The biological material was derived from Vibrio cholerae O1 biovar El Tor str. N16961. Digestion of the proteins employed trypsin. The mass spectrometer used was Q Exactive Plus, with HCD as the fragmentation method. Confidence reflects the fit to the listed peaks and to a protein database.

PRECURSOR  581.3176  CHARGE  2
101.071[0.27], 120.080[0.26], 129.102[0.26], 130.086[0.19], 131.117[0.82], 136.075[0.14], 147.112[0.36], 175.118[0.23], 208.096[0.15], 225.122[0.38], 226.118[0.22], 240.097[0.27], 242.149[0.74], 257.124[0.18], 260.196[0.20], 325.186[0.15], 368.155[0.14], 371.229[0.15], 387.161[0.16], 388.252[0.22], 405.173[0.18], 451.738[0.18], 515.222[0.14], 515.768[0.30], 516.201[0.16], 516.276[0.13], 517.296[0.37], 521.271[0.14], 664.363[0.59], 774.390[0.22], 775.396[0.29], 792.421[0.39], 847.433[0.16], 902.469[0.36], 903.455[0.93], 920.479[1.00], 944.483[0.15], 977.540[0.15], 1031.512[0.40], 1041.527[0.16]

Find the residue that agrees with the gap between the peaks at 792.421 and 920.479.
Measured gap 128.058 versus residue mass 128.059: a match to glutamine (Q).

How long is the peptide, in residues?
Number of residues: 9.

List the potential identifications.
LQQQFEQLK
Posterior probability: 0.99
Not ruled out: n/a

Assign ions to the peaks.
101.071 immonium Q, 120.080 immonium F, 129.102 y1-H2O, 130.086 y1-NH3, 147.112 y1, 225.122 b2-NH3, 242.149 b2, 257.124 int. QQ, 260.196 y2, 371.229 y3-NH3, 388.252 y3, 405.173 int. QFE, 451.738 y7-H2O²⁺, 515.768 y8-H2O²⁺, 517.296 y4, 664.363 y5, 775.396 y6-NH3, 792.421 y6, 902.469 y7-H2O, 903.455 y7-NH3, 920.479 y7, 1031.512 y8-NH3

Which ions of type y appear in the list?
y1, y2, y3, y4, y5, y6 and y7.

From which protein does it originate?
Exodeoxyribonuclease 7 large subunit (xseA, Q9KTW4), residues 111 to 119.